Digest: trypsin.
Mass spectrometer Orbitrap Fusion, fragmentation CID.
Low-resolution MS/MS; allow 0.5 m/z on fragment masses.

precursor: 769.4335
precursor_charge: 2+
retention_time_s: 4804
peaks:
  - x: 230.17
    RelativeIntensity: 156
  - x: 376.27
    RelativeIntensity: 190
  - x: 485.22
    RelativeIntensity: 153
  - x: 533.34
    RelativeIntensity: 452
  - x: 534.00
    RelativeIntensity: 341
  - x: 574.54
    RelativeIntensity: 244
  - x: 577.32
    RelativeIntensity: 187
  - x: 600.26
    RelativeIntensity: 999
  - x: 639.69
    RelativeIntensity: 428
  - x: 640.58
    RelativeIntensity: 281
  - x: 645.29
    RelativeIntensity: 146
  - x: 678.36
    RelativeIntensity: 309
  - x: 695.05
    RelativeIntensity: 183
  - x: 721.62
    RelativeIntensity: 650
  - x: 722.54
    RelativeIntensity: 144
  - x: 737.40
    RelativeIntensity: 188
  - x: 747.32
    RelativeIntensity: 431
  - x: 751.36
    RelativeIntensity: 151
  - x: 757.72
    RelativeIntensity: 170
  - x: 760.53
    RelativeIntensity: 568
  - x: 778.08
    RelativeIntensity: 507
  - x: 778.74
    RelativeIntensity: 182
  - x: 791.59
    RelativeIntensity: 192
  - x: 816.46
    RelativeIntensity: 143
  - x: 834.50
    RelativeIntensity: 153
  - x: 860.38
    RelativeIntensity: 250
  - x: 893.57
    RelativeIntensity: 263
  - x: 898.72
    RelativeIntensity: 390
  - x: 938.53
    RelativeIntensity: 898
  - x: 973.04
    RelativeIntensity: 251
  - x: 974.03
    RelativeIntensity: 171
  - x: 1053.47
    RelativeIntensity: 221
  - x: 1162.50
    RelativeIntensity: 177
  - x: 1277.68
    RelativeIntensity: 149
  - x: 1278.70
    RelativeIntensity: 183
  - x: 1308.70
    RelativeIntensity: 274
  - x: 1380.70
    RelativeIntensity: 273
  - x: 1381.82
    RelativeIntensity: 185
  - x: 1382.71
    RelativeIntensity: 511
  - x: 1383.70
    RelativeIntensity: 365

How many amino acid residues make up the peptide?
10 residues.

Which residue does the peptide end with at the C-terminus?
Residue: lysine (K).

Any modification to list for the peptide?
Yes, as follows: a TMT 6/10/11-plex tag on the N-terminus and a TMT 6/10/11-plex tag on K10.

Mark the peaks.
  376.27 y1
  577.32 y3
  678.36 y4
  791.59 y5
  938.53 y6
  1053.47 y7
  485.22 b3
  600.26 b4
  747.32 b5
  860.38 b6
  1162.50 b9
  760.53 prec-H2O(2+)

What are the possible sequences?
(tmt)-PSADFLTSNK(tmt)
Confidence: 99%
Also possible: none in contention

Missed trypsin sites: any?
Count: 0.

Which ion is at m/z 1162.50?
You are looking at b9 at m/z 1162.50, which corresponds to the first 9 residues (PSADFLTSN), charge 1+.

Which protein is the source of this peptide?
Dedicator of cytokinesis protein 9 (DOCK9, Q9BZ29), residues 946 to 955.

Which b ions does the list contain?
b3, b4, b5, b6 and b9.